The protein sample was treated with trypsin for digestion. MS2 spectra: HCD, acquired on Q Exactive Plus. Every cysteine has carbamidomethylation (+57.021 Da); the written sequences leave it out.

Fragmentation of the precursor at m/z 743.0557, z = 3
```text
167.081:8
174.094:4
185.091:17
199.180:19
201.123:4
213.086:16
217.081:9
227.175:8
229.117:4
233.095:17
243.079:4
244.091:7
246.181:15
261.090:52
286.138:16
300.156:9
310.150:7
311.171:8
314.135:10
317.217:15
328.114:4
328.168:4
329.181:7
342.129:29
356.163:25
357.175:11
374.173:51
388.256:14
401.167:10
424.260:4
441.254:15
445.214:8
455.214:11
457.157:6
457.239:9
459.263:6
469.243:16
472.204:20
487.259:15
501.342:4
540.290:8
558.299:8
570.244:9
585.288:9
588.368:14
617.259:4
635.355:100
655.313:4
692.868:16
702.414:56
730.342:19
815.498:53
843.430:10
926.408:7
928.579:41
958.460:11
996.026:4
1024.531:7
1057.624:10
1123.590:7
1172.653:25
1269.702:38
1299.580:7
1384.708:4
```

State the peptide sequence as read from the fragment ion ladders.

Converting the precursor at m/z 743.0557 (3+) to neutral mass gives 2226.145 Da.

y series, read from the C-terminus, starting from water plus a proton (19.018):
y2 246.181: +227.163 = a gap consistent with K + V
y3 317.217: +71.036 = A
y4 388.256: +71.039 = A
y5 501.342: +113.086 = L/I
y6 588.368: +87.026 = S
y7 702.414: +114.046 = N
y8 815.498: +113.084 = L/I
y9 928.579: +113.081 = L/I
y10 1057.624: +129.045 = E
y11 1172.653: +115.029 = perhaps D
y12 1269.702: +97.049 = P
MH+ minus the last y ion: 957.45 = an open gap

b ladder, read from the N-terminal end, beginning with a proton (1.007):
b2 261.090: +260.083 = a gap consistent with E + M
b3 374.173: +113.083 = L/I
b4 487.259: +113.086 = L/I
b5 558.299: +71.040 = A
b7 730.342: +172.043 = a gap consistent with D + G
b8 843.430: +113.088 = L/I
b9 958.460: +115.030 = D
b? 1299.580: +341.120 = an open gap

These singly charged ions give only part of the sequence: (260.083 Da)LLA(172.043 Da)LDP(115.029 Da)ELLNSLAA(227.163 Da). Leu and Ile weigh the same, so both are written L.

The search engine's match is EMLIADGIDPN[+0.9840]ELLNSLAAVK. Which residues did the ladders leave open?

EM accounts for the 260.083 gap (calc. 260.083).
DG accounts for the 172.043 gap (calc. 172.048).
N[+0.9840] accounts for the 115.029 gap (calc. 115.027).
VK accounts for the 227.163 gap (calc. 227.163).
Calculated mass 2226.145 Da; observed 2226.145 Da.

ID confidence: confident
Fragment ions: internal DP-28 = 185.091; internal LI-28 = 199.180; internal SL = 201.123; internal DP = 213.086; internal LI = 227.175; internal ID = 229.117; a_2 = 233.095; b_2-18 = 243.079; internal ADG = 244.091; y_2 = 246.181; b_2 = 261.090; internal DGI = 286.138; internal IAD = 300.156; y_3 = 317.217; internal DPN[+0.9840] = 328.114; internal PN[+0.9840]E = 342.129; b_3-18 = 356.163; internal IADG = 357.175; b_3 = 374.173; y_4 = 388.256; internal DGID = 401.167; internal PN[+0.9840]EL = 455.214; internal DPN[+0.9840]E = 457.157; a_4 = 459.263; b_4-18 = 469.243; b_4 = 487.259; y_5 = 501.342; b_5-18 = 540.290; b_5 = 558.299; y_6 = 588.368; y_12^2 = 635.355; b_6-18 = 655.313; y_13^2 = 692.868; y_7 = 702.414; b_7 = 730.342; y_8 = 815.498; b_8 = 843.430; y_9 = 928.579; b_9 = 958.460; y_10 = 1057.624; y_11 = 1172.653; y_12 = 1269.702; b_12 = 1299.580